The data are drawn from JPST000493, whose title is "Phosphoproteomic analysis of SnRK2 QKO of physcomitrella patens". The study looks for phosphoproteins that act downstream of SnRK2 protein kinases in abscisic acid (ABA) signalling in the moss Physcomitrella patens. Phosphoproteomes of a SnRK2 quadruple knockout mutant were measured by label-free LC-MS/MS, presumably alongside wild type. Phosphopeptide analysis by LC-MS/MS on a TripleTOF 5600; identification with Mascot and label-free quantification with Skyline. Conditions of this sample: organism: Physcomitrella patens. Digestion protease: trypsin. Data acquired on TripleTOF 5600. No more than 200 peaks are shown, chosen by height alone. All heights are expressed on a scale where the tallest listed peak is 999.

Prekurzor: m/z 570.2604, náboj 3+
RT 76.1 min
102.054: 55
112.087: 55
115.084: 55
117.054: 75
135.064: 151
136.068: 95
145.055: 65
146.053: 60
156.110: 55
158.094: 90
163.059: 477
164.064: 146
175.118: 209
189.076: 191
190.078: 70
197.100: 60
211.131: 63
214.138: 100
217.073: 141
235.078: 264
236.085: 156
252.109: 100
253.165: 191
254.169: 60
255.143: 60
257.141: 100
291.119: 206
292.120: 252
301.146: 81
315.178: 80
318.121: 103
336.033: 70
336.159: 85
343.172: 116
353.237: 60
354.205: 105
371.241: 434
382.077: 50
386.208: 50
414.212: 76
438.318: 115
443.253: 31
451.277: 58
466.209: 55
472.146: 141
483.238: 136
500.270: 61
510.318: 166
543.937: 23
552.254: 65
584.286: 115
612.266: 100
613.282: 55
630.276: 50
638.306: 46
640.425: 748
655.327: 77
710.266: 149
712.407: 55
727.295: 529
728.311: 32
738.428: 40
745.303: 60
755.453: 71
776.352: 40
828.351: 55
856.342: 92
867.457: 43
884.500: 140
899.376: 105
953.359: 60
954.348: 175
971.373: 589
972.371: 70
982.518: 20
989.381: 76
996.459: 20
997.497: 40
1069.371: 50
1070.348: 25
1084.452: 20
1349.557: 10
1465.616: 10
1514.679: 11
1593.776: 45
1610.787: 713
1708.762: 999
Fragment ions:
- 102.05: E immonium
- 112.09: R-NH3 immonium
- 158.09: y1-NH3
- 175.12: y1
- 197.10: b2-NH3
- 315.18: a3
- 343.17: b3
- 371.24: y3
- 414.21: b4
- 483.24: b5-H3PO4
- 500.27: y8 2+
- 510.32: y4-NH3
- 612.27: b6-H3PO4
- 640.43: y5
- 727.30: b7-H3PO4
- 738.43: y6-NH3
- 755.45: y6
- 856.34: b8-H3PO4
- 867.46: y7-NH3
- 884.50: y7
- 971.37: b9-H3PO4
- 972.37: b9-H3PO4 M+1
- 1084.45: b10-H3PO4
- 1349.56: y11-NH3
- 1708.76: prec
Proposed sequence: RGEAS[Phospho]EDEDIRPVR, probability 99%
Calculated monoisotopic mass: 1707.7577 Da
Error: +1.0 ppm
Cleavages seen: 8 of 13